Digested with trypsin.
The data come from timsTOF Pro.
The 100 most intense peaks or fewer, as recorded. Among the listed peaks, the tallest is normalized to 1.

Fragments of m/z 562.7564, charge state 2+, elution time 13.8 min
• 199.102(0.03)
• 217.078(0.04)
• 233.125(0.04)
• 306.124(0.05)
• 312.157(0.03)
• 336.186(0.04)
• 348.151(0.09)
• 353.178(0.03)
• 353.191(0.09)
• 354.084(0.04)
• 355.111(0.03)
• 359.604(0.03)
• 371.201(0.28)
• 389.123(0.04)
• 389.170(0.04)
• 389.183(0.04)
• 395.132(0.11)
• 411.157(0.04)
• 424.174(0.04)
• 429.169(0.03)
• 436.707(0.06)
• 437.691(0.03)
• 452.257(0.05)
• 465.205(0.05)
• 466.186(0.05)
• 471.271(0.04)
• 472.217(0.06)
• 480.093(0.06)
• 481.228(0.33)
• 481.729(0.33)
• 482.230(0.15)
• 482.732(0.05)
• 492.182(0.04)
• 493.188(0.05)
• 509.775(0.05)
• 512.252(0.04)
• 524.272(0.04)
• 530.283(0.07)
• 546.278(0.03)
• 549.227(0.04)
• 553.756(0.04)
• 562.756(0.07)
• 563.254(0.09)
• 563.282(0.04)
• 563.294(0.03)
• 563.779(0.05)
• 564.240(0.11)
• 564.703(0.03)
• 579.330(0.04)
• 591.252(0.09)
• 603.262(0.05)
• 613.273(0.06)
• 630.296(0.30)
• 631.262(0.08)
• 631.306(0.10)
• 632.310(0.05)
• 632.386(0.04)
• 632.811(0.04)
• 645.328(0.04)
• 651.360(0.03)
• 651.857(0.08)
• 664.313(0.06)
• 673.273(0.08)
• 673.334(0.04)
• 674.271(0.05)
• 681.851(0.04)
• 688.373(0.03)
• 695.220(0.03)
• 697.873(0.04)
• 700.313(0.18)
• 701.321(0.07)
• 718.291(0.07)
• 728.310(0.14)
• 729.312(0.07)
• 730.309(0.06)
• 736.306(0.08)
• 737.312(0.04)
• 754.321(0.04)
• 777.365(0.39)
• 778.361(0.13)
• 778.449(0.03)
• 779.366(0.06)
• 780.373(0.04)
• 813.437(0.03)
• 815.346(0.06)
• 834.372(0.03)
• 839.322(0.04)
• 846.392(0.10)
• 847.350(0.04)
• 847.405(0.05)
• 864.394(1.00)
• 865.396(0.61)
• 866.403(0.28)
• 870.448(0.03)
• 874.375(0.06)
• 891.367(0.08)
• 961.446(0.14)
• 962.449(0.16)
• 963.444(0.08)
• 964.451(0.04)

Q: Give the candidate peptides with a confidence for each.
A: YPSFC[+57.0215]VHSK
Confidence: confident

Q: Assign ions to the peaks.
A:
233.125	a2+
348.151	b3+
353.191	y3-H2O+
371.201	y3+
389.183	y6++
395.132	int. SFC[+57.0215]
452.257	y4-H2O+
472.217	y8-H2O++
481.228	y8++
481.729	y8++ isotope
482.230	y8++ 2nd isotope
482.732	y8++ 3rd isotope
553.756	precursor-H2O++
562.756	precursor++
563.254	precursor++ isotope
591.252	int. PSFC[+57.0215]V
613.273	y5-NH3+
630.296	y5+
728.310	int. PSFC[+57.0215]VH
729.312	int. PSFC[+57.0215]VH isotope
730.309	int. PSFC[+57.0215]VH 2nd isotope
736.306	b6-H2O+
737.312	b6-H2O+ isotope
754.321	b6+
777.365	y6+
846.392	y7-H2O+
864.394	y7+
865.396	y7+ isotope
866.403	y7+ 2nd isotope
891.367	b7+
961.446	y8+
962.449	y8+ isotope